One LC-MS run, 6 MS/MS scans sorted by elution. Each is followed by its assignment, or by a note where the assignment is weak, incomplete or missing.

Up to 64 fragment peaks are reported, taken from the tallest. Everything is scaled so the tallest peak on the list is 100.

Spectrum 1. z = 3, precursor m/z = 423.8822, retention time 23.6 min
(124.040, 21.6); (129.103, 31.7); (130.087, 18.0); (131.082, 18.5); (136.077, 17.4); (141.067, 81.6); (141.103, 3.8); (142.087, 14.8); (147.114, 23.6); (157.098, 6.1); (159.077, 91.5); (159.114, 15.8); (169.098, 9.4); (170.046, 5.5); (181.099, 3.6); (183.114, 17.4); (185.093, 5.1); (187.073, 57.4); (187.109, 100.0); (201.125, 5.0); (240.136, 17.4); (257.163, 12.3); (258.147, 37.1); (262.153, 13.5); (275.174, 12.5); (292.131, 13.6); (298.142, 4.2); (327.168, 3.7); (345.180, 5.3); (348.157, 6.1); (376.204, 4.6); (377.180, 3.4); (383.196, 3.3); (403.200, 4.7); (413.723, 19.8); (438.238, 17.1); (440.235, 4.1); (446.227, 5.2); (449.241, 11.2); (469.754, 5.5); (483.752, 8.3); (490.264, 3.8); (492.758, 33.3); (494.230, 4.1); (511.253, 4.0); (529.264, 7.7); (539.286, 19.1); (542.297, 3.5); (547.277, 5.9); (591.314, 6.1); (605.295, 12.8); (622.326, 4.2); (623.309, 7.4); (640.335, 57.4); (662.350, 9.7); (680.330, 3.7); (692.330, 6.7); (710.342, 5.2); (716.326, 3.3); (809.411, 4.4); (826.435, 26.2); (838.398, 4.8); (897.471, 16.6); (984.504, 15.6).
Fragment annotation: 187.109 -> int. VS; 159.077 -> a2; 187.073 -> b2; 640.335 -> y5; 258.147 -> a3; 492.758 -> y8++; 129.103 -> y1-H2O; 826.435 -> y6; 147.114 -> y1; 413.723 -> y6++; 539.286 -> y4; 130.087 -> y1-NH3; 136.077 -> imm. Y; 438.238 -> y3; 897.471 -> y7; 159.114 -> int. VS-CO; 984.504 -> y8; 292.131 -> int. YQ; 275.174 -> y2; 257.163 -> y2-H2O; 449.241 -> y7++; 169.098 -> int. VS-H2O; 483.752 -> y8-H2O++; 623.309 -> y5-NH3; 345.180 -> int. SAK[Carboxymethyl]; 446.227 -> int. SAK[Carboxymethyl]T; 809.411 -> y6-NH3; 622.326 -> y5-H2O; 494.230 -> int. TTYQ; 440.235 -> y7-H2O++; 327.168 -> int. SAK[Carboxymethyl]-H2O; 542.297 -> y9++
Assignment: GEVSAK[Carboxymethyl]TTYQK
Posterior probability: 0.75

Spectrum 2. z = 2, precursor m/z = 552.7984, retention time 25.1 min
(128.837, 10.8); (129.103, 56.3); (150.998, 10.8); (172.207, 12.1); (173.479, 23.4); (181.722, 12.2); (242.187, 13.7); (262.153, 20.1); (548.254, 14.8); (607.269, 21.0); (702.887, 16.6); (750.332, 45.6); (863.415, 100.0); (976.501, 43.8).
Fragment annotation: 863.415 -> y7; 750.332 -> y6; 976.501 -> y8; 607.269 -> y5; 262.153 -> y2; 242.187 -> b2
Assignment: KLLE[Methyl]SEESR
Posterior probability: 0.80

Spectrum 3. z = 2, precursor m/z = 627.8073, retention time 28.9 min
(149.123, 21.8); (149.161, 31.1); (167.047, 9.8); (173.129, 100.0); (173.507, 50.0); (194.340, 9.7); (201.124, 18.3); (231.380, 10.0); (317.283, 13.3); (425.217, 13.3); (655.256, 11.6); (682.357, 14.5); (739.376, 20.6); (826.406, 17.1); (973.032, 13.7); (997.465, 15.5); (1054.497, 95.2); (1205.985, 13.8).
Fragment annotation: 173.129 -> a2; 1054.497 -> y12; 739.376 -> y7; 201.124 -> b2; 826.406 -> y8; 997.465 -> y11; 682.357 -> y6; 425.217 -> y3
Assignment: SIGGGGSGGTVYSR
Posterior probability: 0.90

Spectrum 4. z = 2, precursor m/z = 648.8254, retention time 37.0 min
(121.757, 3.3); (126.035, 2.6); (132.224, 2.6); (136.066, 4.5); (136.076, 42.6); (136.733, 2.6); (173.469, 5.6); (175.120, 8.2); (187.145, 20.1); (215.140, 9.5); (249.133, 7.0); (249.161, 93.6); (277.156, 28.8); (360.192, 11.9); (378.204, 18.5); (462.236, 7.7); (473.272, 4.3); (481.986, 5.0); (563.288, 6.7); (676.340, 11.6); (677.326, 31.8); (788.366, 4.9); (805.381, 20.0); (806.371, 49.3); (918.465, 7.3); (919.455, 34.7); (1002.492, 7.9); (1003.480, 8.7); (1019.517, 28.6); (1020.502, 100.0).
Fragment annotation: 1020.502 -> y9; 249.161 -> a2; 806.371 -> y7; 136.076 -> imm. Y; 919.455 -> y8; 677.326 -> y6; 277.156 -> b2; 187.145 -> int. IT-CO; 378.204 -> b3; 360.192 -> b3-H2O; 215.140 -> int. IT; 1003.480 -> y9-NH3; 175.120 -> y1; 1002.492 -> y9-H2O; 462.236 -> y4; 563.288 -> y5; 788.366 -> y7-H2O; 473.272 -> b4-H2O
Assignment: YITLENTSAQ[Deamidated]R
Posterior probability: 0.90

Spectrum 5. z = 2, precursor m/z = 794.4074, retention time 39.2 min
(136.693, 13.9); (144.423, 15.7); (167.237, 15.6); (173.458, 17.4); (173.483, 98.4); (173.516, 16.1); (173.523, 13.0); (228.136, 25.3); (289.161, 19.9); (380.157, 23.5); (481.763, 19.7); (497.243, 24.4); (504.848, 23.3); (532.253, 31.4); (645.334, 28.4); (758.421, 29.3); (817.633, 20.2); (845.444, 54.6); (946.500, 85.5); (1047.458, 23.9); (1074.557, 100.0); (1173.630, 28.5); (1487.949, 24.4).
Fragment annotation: 1074.557 -> y9; 946.500 -> y8; 845.444 -> y7; 532.253 -> y4; 758.421 -> y6; 1173.630 -> y10; 645.334 -> y5; 228.136 -> int. VQ; 497.243 -> b6-NH3; 289.161 -> y2
Assignment: GVGSNVQTSLINENR
Posterior probability: 0.99

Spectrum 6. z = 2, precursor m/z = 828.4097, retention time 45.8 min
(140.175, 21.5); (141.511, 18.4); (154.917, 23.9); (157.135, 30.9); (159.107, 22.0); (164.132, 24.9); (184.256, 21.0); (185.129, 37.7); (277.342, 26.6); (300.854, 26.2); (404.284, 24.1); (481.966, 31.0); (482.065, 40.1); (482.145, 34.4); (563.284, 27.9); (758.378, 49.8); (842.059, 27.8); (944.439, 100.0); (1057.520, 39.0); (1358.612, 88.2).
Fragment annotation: 944.439 -> y9; 1358.612 -> y13; 758.378 -> y7; 1057.520 -> y10; 185.129 -> b2; 157.135 -> a2
Assignment: ALIGEDIGEGPS[Formyl]NVEK
Posterior probability: 0.35

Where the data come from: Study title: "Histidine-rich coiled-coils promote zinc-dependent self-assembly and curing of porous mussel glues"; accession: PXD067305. The sample material stems from Mytilus edulis. Protein cleavage by trypsin. The spectra were recorded on Orbitrap Fusion.